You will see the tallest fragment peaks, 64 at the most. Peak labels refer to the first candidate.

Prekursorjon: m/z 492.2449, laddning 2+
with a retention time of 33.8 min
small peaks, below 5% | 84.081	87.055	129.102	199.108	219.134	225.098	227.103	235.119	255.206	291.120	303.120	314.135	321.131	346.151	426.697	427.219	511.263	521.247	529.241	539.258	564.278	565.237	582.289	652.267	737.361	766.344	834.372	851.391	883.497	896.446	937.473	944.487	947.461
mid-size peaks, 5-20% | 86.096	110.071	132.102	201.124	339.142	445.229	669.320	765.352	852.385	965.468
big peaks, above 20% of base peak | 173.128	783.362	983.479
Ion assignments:
983.48	precursor
783.36	y(7)
173.13	a(2)
86.10	immonium L/I
201.12	b(2)
445.23	y(4)
110.07	immonium H
852.39	b(8)
765.35	b(7)
339.14	internal-NSH
669.32	y(6)
132.10	y(1)
766.34	y(7)-NH3
539.26	b(5)
321.13	internal-NSH-H2O
219.13	y(2)
227.10	internal-PE
87.06	immonium N
834.37	b(8)-H2O
582.29	y(5)
199.11	internal-PE-CO
511.26	a(5)
564.28	y(5)-H2O
314.14	internal-PES
426.70	b(8)++
427.22	y(4)-H2O
235.12	internal-HP
225.10	internal-SH
896.45	y(8)
737.36	a(7)
521.25	b(5)-H2O
Best candidate: SLNSHPESL 0.99
Molecular formula: C41H66N12O16; Calculated monoisotopic mass: 982.4720 Da; Bonds covered: 7 of 8; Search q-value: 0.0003; Order not fixed by the main ion series: P6-E7

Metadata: The sample was prepared from Homo sapiens. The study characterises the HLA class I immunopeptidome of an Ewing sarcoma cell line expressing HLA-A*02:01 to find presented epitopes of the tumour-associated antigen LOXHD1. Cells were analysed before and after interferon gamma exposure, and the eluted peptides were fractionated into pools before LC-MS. Sample conditions: run type: fraction series; strain: SK-N-MC expressing HLA-A*02:01; material: cells; health: Ewing sarcoma; treatment: untreated; extract: HLA class I peptides (bb7.2 immunoprecipitation); fraction: 3. Undigested sample; no protease applied. Note that the instrument was Orbitrap Fusion.